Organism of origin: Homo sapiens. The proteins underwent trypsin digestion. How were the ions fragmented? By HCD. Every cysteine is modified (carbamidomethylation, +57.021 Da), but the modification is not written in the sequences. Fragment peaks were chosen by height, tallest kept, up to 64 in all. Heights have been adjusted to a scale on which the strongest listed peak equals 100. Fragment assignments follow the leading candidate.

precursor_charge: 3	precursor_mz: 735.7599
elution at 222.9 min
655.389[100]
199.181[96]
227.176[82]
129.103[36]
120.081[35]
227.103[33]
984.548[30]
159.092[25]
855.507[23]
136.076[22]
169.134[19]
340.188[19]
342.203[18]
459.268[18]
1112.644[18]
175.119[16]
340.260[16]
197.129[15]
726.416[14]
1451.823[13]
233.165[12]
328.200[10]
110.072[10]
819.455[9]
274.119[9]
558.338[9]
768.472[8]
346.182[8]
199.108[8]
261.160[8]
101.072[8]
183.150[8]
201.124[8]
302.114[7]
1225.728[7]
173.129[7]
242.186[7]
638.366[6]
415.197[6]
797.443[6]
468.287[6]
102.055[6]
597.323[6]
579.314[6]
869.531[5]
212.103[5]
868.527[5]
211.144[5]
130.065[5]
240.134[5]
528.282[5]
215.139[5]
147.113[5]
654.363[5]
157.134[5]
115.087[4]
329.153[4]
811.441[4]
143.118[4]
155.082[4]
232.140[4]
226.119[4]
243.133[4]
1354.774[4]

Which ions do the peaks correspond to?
[(102.055, "immonium E"), (159.092, "immonium W"), (169.134, "int(PV-CO)"), (173.129, "int(SI-CO)"), (175.119, "y1"), (183.150, "int(IP-CO)"), (197.129, "int(PV)"), (199.108, "int(PE-CO)"), (199.181, "a2"), (201.124, "int(SI)"), (211.144, "int(IP)"), (215.139, "int(EL-CO)"), (227.103, "int(PE)"), (227.176, "b2"), (232.140, "y2"), (242.186, "int(LK)"), (243.133, "int(EL)"), (274.119, "int(DW-CO)"), (302.114, "int(DW)"), (328.200, "y6++"), (340.188, "int(PEL)"), (340.260, "b3"), (342.203, "int(LID)"), (346.182, "y3"), (415.197, "int(IDW)"), (459.268, "y4"), (528.282, "int(LIDW)"), (558.338, "y5"), (597.323, "int(PELKE)"), (638.366, "y6-NH3"), (655.389, "y6"), (726.416, "y13++"), (768.472, "y7"), (819.455, "y14++"), (855.507, "y8"), (984.548, "y9"), (1112.644, "y10"), (1225.728, "y11"), (1354.774, "y12"), (1451.823, "y13")]

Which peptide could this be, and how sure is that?
LLLIDWPELKESIPVINGR
How sure: near certain, 99%

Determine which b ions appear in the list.
b2 and b3.

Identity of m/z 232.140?
m/z 232.140 = y2; the last 2 residues (GR), charge 1+.

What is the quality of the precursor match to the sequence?
With a calculated m/z of 735.7596, the error comes to +0.4 ppm.

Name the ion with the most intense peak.
Ion y6 is the peak at m/z 655.389: the last 6 residues (PVINGR), charge 1+.